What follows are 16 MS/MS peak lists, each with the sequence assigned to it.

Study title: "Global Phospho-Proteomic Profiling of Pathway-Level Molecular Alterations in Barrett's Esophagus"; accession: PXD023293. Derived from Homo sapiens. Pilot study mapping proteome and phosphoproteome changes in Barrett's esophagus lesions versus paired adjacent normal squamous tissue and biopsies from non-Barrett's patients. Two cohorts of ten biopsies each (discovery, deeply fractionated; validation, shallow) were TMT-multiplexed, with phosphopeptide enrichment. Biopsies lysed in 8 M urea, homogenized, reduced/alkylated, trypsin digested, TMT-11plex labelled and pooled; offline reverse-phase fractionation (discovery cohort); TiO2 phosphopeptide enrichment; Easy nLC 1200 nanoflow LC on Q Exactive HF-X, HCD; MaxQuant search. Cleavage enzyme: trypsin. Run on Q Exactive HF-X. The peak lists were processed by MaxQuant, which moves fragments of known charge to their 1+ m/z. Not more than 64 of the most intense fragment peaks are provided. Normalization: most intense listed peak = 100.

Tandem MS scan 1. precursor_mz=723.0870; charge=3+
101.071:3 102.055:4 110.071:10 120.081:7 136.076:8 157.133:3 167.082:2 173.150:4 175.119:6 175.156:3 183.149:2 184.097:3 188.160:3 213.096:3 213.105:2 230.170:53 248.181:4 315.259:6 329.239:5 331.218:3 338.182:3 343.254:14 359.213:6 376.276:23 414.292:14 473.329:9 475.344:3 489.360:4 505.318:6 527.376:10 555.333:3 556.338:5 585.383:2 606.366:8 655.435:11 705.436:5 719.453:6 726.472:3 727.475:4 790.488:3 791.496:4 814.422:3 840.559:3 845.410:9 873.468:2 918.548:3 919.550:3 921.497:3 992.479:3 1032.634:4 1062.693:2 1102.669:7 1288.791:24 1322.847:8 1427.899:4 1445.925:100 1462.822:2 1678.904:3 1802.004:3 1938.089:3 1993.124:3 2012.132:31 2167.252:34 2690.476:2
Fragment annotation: 102.055 = imm. E, 120.081 = imm. F, 230.170 = cleaved tag, 331.218 = a1, 359.213 = b1, 376.276 = y1, 489.360 = y2, 705.436 = y4, 845.410 = b5, 992.479 = b6, 1062.693 = y5, 1322.847 = y7, 1462.822 = b8, 1678.904 = b10, 2167.252 = parent
Assignment: (tmt)-ELEEDFIK(tmt)SELK(tmt)
Confidence: 0.99
Precursor error: -0.0 ppm
Residues whose order the peaks leave open: L2-D5, S9-E10

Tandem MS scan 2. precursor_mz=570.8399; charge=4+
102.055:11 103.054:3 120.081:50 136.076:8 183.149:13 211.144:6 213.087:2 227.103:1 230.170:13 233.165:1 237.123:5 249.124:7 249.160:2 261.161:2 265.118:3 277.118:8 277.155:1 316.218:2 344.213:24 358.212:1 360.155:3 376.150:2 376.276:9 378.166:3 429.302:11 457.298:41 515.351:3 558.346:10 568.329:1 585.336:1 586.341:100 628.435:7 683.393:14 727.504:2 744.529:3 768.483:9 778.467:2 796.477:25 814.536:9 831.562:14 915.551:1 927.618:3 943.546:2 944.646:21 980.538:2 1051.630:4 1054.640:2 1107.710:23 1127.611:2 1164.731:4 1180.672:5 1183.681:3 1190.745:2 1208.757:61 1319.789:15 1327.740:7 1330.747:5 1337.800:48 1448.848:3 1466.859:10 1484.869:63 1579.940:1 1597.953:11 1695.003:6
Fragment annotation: 102.055 = imm. E, 120.081 = imm. F, 136.076 = imm. Y, 183.149 = internal PL-CO, 211.144 = internal PL, 227.103 = internal EP, 230.170 = cleaved tag, 233.165 = internal LF-CO, 237.123 = internal TY-CO, 249.124 = internal FE-CO, 249.160 = internal YL-CO, 261.161 = internal LF, 265.118 = internal TY, 277.118 = internal FE, 277.155 = internal YL, 316.218 = a1, 344.213 = b1, 358.212 = internal PLF, 360.155 = internal FET-H2O, 376.276 = y1, 378.166 = internal FET, 429.302 = a2, 457.298 = b2, 515.351 = y2-NH3, 558.346 = a3, 568.329 = b3-H2O, 586.341 = b3, 628.435 = y3-NH3, 683.393 = b4, 727.504 = y4-NH3, 744.529 = y4, 768.483 = a5, 778.467 = b5-H2O, 796.477 = b5, 814.536 = y5-NH3, 831.562 = y5, 915.551 = a6, 927.618 = y6-NH3, 943.546 = b6, 944.646 = y6, 1107.710 = y7, 1190.745 = y8-H2O, 1208.757 = y8, 1319.789 = y9-H2O, 1337.800 = y9, 1466.859 = y10-H2O, 1484.869 = y10, 1579.940 = y11-H2O, 1597.953 = y11, 1695.003 = y12
Assignment: (tmt)-NLEPLFETYLSVLRK(tmt)
Confidence: 0.99
Precursor error: +0.4 ppm
Residues whose order the peaks leave open: V12-R14

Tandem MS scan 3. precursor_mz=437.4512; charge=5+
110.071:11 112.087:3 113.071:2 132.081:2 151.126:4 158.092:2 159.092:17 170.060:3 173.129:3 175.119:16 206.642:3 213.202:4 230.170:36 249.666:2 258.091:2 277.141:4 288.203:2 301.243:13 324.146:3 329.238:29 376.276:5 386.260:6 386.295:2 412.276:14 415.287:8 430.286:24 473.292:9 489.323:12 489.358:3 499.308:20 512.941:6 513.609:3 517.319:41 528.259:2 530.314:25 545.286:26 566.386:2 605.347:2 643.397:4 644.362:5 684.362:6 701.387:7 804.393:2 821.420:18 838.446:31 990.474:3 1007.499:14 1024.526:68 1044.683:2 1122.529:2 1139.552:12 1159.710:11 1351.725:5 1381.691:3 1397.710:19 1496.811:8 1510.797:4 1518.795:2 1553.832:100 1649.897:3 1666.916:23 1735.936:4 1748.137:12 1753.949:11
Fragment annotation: 110.071 = imm. H, 112.087 = imm. R-NH3, 158.092 = y1-NH3, 159.092 = imm. W, 175.119 = y1, 230.170 = cleaved tag, 258.091 = internal PC(cam), 288.203 = y2, 301.243 = a1, 324.146 = internal WH, 329.238 = b1, 412.276 = b2-H2O, 415.287 = internal GK(tmt), 430.286 = b2, 473.292 = internal K(tmt)D, 489.323 = a3, 499.308 = b3-H2O, 517.319 = b3, 528.259 = y4-NH3, 530.314 = internal GK(tmt)D, 545.286 = y4, 643.397 = internal LGK(tmt)D, 684.362 = y5-NH3, 701.387 = y5, 821.420 = y6-NH3, 838.446 = y6, 1007.499 = y7-NH3, 1024.526 = y7, 1044.683 = b6, 1122.529 = y8-NH3, 1139.552 = y8, 1159.710 = b7, 1496.811 = y9, 1553.832 = y10, 1649.897 = y11-NH3, 1666.916 = y11, 1735.936 = y12-H2O, 1753.949 = y12
Assignment: (tmt)-VTSLGK(tmt)DWHRPC(cam)LR
Confidence: 0.99
Precursor error: -0.1 ppm
Residues whose order the peaks leave open: P11-C12

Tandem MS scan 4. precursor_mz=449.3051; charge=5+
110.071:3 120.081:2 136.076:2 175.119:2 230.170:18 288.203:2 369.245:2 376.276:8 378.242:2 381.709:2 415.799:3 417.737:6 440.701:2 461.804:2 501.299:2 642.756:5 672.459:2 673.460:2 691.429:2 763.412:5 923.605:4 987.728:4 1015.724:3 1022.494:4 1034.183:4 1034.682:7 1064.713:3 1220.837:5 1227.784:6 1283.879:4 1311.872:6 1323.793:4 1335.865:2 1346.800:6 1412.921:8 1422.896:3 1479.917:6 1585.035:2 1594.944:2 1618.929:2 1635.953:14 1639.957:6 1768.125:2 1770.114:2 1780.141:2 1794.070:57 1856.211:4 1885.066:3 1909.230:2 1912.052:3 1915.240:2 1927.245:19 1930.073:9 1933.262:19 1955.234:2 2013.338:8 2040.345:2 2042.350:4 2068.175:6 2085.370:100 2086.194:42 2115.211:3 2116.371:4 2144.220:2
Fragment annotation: 230.170 = cleaved tag, 376.276 = y1, 415.799 = y3++, 987.728 = a3, 1015.724 = b3, 1227.784 = y8, 1283.879 = a7, 1311.872 = b7, 1412.921 = b8, 1585.035 = y9
Assignment: (tmt)-AK(tmt)K(tmt)PAGATPK(tmt)K(tmt)
Confidence: 0.90
Precursor error: -0.9 ppm
Residues whose order the peaks leave open: A1-K2, P4-A7, P9-K10

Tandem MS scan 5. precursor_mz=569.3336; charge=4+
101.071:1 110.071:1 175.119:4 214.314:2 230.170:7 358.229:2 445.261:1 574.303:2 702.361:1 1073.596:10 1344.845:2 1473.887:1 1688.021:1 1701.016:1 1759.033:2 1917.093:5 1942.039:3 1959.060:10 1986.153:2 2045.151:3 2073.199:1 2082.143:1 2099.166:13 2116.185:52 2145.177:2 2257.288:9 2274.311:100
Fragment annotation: 101.071 = imm. Q, 175.119 = y1, 230.170 = cleaved tag, 358.229 = b1, 445.261 = b2, 574.303 = b3, 702.361 = b4, 1344.845 = y7, 1473.887 = y8, 1701.016 = y10, 1759.033 = b9, 1917.093 = y12, 1986.153 = b11, 2274.311 = parent
Assignment: (tmt)-QSEQVEK(tmt)NK(tmt)INNR
Confidence: 0.90
Precursor error: -0.3 ppm
Residues whose order the peaks leave open: K7-K9, I10-N11

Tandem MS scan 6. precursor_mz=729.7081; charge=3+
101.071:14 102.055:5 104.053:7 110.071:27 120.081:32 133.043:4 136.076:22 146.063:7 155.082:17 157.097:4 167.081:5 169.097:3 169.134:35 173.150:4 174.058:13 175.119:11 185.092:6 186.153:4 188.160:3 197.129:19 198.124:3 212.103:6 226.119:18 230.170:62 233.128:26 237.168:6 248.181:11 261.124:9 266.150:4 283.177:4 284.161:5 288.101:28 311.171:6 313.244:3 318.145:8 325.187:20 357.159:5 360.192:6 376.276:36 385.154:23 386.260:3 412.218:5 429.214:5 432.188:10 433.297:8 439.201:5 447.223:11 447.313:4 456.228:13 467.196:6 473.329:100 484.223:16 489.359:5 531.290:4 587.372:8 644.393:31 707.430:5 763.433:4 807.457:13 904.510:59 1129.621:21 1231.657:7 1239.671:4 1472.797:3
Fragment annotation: 101.071 = imm. Q, 104.053 = imm. M, 136.076 = imm. Y, 146.063 = a1, 155.082 = internal PG, 157.097 = internal SP-CO, 167.081 = internal SP-H2O, 169.097 = internal AP, 169.134 = internal PV-CO, 174.058 = b1, 185.092 = internal SP, 197.129 = internal PV, 198.124 = internal QP-CO, 212.103 = internal NP, 226.119 = internal QP, 230.170 = cleaved tag, 233.128 = internal PY-CO, 237.168 = y2++, 261.124 = internal PY, 266.150 = internal SPV-H2O, 284.161 = internal SPV, 288.101 = b2, 311.171 = internal NPV, 318.145 = internal PYG, 325.187 = internal PVQ, 357.159 = a3, 360.192 = internal PVY, 376.276 = y1, 385.154 = b3, 412.218 = internal SPVQ, 432.188 = internal PYGN, 447.223 = internal PVYS, 456.228 = a4, 467.196 = b4-NH3, 473.329 = y2, 484.223 = b4, 587.372 = y3, 644.393 = y4, 807.457 = y5, 904.510 = y6, 1129.621 = y9
Assignment: (ac)-MNPVYSPVQPGAPYGNPK(tmt)
Confidence: 0.99
Precursor error: -0.4 ppm
Residues whose order the peaks leave open: Y5-Q9, P10-A12

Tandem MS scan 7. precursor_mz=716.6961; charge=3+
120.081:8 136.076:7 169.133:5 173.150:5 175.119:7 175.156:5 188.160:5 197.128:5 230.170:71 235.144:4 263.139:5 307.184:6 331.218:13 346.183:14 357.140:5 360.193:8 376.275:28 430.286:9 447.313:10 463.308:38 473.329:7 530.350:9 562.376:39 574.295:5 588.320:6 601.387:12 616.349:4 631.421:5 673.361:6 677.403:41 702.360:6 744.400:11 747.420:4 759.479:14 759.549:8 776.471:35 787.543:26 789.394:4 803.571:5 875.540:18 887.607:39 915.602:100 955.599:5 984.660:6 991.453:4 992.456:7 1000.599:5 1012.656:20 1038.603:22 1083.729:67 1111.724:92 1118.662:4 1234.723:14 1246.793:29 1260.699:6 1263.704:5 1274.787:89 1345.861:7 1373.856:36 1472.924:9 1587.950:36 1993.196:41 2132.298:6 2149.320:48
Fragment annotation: 175.119 = y1, 230.170 = cleaved tag, 346.183 = y3, 574.295 = y5, 588.320 = b4, 673.361 = y6, 702.360 = b5, 744.400 = y7, 789.394 = b6, 991.453 = b8
Assignment: (tmt)-SVGDNSSDLSNVAVIDGNR
Confidence: 0.90
Precursor error: +0.3 ppm
Residues whose order the peaks leave open: S1-D4, S7-D8, L9-V12, I15-D16, G17-N18

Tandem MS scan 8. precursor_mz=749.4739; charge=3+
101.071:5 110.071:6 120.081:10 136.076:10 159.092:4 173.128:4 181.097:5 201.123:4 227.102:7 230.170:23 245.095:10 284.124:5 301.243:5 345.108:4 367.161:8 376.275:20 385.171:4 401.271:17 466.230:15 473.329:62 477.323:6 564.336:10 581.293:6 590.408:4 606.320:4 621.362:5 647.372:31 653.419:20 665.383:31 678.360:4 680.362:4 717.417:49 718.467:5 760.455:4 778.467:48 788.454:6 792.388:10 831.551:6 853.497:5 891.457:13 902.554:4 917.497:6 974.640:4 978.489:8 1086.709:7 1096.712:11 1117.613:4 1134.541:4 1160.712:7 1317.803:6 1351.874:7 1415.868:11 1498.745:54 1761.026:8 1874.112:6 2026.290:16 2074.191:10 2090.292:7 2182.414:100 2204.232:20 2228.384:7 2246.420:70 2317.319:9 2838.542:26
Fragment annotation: 101.071 = imm. Q, 230.170 = cleaved tag, 301.243 = a1, 376.275 = y1, 477.323 = y2, 590.408 = y3, 718.467 = y4, 831.551 = y5, 1086.709 = y8, 1096.712 = b6-CH4SO, 1160.712 = b6, 1351.874 = b9-CH4SO, 1415.868 = b9, 2246.420 = parent
Assignment: (tmt)-VLM(ox)K(tmt)VDGVVIQLTK(tmt)
Confidence: 0.90
Precursor error: -2.4 ppm
Residues whose order the peaks leave open: V1-D6, G7-V9

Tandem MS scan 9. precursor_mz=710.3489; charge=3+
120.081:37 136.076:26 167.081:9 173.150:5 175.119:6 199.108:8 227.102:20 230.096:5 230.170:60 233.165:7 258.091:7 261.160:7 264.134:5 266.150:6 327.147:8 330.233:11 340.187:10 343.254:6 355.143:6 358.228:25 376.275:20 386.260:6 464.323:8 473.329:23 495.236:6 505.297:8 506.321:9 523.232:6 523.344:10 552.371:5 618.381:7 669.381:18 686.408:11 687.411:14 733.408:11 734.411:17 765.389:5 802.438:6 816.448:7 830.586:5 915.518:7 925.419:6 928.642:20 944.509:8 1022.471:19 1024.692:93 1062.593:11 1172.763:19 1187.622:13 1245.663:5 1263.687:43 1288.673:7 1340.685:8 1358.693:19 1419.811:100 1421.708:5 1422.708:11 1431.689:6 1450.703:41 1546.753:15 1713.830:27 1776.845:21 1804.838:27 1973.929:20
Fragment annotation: 120.081 = imm. F, 136.076 = imm. Y, 175.119 = y1, 230.170 = cleaved tag, 343.254 = b1, 506.321 = b2, 669.381 = b3, 765.389 = y6, 816.448 = b4, 925.419 = y7, 944.509 = b5, 1022.471 = y8
Assignment: (tmt)-LYYFQYPC(cam)YQEGLR
Confidence: 0.90
Precursor error: -2.0 ppm
Residues whose order the peaks leave open: Y9-L13

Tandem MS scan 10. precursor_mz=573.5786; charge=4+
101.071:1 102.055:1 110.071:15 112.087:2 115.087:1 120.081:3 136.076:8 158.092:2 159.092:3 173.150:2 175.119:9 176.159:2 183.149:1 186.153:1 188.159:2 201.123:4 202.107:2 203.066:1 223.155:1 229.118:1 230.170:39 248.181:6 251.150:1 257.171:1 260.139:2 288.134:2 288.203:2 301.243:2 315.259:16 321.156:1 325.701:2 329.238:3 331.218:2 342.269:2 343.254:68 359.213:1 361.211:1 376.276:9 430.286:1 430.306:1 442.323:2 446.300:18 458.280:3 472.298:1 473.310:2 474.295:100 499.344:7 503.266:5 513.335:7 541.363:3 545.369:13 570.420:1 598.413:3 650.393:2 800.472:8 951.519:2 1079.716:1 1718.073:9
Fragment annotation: 110.071 = imm. H, 159.092 = imm. W, 230.170 = cleaved tag, 257.171 = y2++, 301.243 = a1, 325.701 = y3++, 329.238 = b1, 376.276 = y1, 442.323 = b2, 499.344 = b3, 513.335 = y2, 570.420 = a4, 598.413 = b4, 650.393 = y3, 800.472 = b6
Assignment: (tmt)-VLGVSDVITWNDIHHK(tmt)
Confidence: 0.99
Precursor error: +0.6 ppm
Residues whose order the peaks leave open: S5-D6, V7-I13

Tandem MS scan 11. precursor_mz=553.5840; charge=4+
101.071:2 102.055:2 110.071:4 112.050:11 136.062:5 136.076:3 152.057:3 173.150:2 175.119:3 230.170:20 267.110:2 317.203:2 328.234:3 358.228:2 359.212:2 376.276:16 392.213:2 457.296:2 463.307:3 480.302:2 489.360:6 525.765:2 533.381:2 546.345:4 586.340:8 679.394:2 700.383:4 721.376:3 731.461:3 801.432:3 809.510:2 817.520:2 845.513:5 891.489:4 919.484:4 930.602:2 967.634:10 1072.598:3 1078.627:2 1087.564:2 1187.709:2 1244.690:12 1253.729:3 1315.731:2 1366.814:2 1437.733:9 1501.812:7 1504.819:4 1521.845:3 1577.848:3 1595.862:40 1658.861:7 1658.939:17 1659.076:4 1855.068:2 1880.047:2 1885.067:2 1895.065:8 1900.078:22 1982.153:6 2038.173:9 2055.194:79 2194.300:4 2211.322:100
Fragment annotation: 102.055 = imm. E, 136.076 = imm. Y, 230.170 = cleaved tag, 359.212 = b1, 376.276 = y1, 817.520 = a3, 845.513 = b3, 967.634 = y4, 1244.690 = b7, 1253.729 = y7, 1315.731 = b8, 1366.814 = y8, 2211.322 = parent
Assignment: (tmt)-EK(tmt)ELGNDAYK(tmt)K(tmt)
Confidence: 0.90
Precursor error: -0.6 ppm
Residues whose order the peaks leave open: K2-E3, G5-D7, Y9-K10

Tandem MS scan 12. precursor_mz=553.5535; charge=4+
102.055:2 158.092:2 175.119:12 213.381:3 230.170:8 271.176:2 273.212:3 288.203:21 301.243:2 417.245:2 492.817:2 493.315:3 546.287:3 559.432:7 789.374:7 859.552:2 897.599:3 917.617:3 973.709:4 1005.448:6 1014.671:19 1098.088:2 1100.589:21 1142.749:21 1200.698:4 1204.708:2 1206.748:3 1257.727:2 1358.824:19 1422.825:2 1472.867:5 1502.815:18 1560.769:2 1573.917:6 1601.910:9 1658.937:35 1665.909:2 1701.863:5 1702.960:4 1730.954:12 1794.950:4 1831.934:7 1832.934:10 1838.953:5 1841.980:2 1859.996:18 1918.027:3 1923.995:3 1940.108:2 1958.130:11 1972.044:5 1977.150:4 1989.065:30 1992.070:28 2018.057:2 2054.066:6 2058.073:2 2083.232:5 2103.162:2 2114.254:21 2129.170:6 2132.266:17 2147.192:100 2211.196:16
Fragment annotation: 102.055 = imm. E, 158.092 = y1-NH3, 175.119 = y1, 230.170 = cleaved tag, 271.176 = y2-NH3, 288.203 = y2, 417.245 = y3, 546.287 = y4, 559.432 = a1, 789.374 = y6, 1005.448 = y8, 1142.749 = b4-CH4SO, 1206.748 = b4, 1358.824 = b6-CH4SO, 1422.825 = b6, 1472.867 = b7-CH4SO, 1560.769 = y11-CH4SO, 1601.910 = b8-CH4SO, 1665.909 = b8, 1730.954 = b9-CH4SO, 1794.950 = b9, 1859.996 = b10-CH4SO, 1923.995 = b10, 2211.196 = parent
Assignment: (tmt)-K(tmt)M(ox)K(tmt)DTDNEEEIR
Confidence: 0.90
Precursor error: +1.2 ppm
Residues whose order the peaks leave open: K1-D4, T5-D6, N7-E8

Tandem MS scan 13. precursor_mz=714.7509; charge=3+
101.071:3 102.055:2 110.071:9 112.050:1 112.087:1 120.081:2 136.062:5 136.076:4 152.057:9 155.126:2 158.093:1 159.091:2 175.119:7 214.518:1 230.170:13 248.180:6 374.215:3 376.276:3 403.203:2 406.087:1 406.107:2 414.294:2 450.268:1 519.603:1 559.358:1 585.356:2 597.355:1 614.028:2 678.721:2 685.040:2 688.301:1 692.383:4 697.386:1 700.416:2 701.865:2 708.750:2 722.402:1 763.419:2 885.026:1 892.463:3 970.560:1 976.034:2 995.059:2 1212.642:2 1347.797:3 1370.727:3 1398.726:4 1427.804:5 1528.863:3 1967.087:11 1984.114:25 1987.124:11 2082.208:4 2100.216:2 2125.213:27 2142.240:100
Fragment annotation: 101.071 = imm. Q, 102.055 = imm. E, 112.087 = imm. R-NH3, 158.093 = y1-NH3, 175.119 = y1, 230.170 = cleaved tag, 374.215 = y3, 597.355 = b3-NH3, 700.416 = y10++, 708.750 = parent-H2O+++, 885.026 = b11++, 970.560 = b6, 1528.863 = y11, 2142.240 = parent
Assignment: (tmt)-LRDEINLAK(tmt)QEAQR
Confidence: 0.90
Precursor error: -0.6 ppm
Residues whose order the peaks leave open: L1-D3, I5-N6, L7-E11, A12-Q13

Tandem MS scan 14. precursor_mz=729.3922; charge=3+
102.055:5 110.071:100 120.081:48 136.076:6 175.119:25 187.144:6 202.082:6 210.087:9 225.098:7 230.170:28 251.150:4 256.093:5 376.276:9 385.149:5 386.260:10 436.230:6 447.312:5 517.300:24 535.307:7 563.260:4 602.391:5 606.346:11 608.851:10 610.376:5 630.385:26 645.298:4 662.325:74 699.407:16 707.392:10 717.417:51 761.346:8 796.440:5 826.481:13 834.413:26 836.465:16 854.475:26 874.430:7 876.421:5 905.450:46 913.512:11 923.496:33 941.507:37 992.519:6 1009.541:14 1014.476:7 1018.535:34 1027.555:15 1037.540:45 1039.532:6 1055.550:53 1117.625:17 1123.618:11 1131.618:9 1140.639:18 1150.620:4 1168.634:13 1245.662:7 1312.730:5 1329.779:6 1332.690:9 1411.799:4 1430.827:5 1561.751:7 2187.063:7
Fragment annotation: 102.055 = imm. E, 110.071 = imm. H, 175.119 = y1, 202.082 = internal SN, 225.098 = internal SH, 230.170 = cleaved tag, 386.260 = b2, 517.300 = b3, 563.260 = y5, 602.391 = a4, 630.385 = b4, 699.407 = b5-H2O, 717.417 = b5, 826.481 = a6, 834.413 = y8, 836.465 = b6-H2O, 854.475 = b6, 905.450 = y9, 913.512 = a7, 923.496 = b7-H2O, 941.507 = b7, 1018.535 = y10, 1027.555 = a8, 1037.540 = b8-H2O, 1055.550 = b8, 1131.618 = y11, 1140.639 = a9, 1150.620 = b9-H2O, 1168.634 = b9, 1245.662 = y12, 1332.690 = y13
Assignment: (tmt)-GVMISHSNIIAGITGMAER
Confidence: 0.99
Precursor error: -0.1 ppm
Residues whose order the peaks leave open: G1-V2, G12-T14, G15-E18

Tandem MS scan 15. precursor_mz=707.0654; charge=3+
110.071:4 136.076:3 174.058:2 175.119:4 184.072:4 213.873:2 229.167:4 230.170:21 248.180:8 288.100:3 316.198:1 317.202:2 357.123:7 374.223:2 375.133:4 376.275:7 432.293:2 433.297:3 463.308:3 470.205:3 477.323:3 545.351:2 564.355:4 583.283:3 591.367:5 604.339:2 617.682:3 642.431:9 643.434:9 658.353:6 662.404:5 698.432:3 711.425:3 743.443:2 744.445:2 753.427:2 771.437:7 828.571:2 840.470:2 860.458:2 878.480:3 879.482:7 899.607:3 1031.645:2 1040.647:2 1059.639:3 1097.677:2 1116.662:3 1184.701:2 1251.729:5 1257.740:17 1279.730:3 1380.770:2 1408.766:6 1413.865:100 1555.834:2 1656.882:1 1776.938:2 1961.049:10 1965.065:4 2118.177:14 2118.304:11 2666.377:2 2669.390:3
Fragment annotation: 136.076 = imm. Y, 230.170 = cleaved tag, 376.275 = y1, 463.308 = y2, 564.355 = y3, 711.425 = y4, 828.571 = b3, 840.470 = y5, 899.607 = b4, 1031.645 = a5, 1059.639 = b5, 1116.662 = b6, 1251.729 = a7, 1279.730 = b7, 1380.770 = a8, 1408.766 = b8, 1555.834 = b9, 1656.882 = b10, 1776.938 = y11
Assignment: (tmt)-LK(tmt)QAC(cam)GYEFTSK(tmt)
Confidence: 0.90
Precursor error: -0.4 ppm
Residues whose order the peaks leave open: K2-Q3

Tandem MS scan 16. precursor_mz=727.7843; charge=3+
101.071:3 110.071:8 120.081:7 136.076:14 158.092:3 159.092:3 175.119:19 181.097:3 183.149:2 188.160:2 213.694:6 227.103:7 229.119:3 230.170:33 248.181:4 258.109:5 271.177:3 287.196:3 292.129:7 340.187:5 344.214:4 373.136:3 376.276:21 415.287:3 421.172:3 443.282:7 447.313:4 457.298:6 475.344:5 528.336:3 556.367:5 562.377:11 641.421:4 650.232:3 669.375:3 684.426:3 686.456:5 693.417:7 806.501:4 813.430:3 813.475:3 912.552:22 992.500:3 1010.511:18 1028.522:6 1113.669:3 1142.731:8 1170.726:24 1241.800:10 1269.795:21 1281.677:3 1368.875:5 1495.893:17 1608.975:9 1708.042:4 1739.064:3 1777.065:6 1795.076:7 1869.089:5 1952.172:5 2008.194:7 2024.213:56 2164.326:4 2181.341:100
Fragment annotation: 101.071 = imm. Q, 158.092 = y1-NH3, 175.119 = y1, 230.170 = cleaved tag, 271.177 = y2-NH3, 287.196 = b1, 340.187 = internal PEI, 344.214 = b2, 415.287 = a3, 443.282 = b3, 556.367 = b4, 684.426 = b5, 686.456 = y6, 813.475 = b6, 912.552 = y8, 1142.731 = a7, 1170.726 = b7, 1241.800 = a8, 1269.795 = b8, 1368.875 = y10, 1495.893 = b10, 1608.975 = b11, 1708.042 = b12, 1739.064 = y13, 1777.065 = b13-H2O, 1795.076 = b13, 2181.341 = parent
Assignment: (tmt)-GGVLQEK(tmt)VPEIVSVLR
Confidence: 0.99
Precursor error: +0.6 ppm
Residues whose order the peaks leave open: P9-E10, V14-L15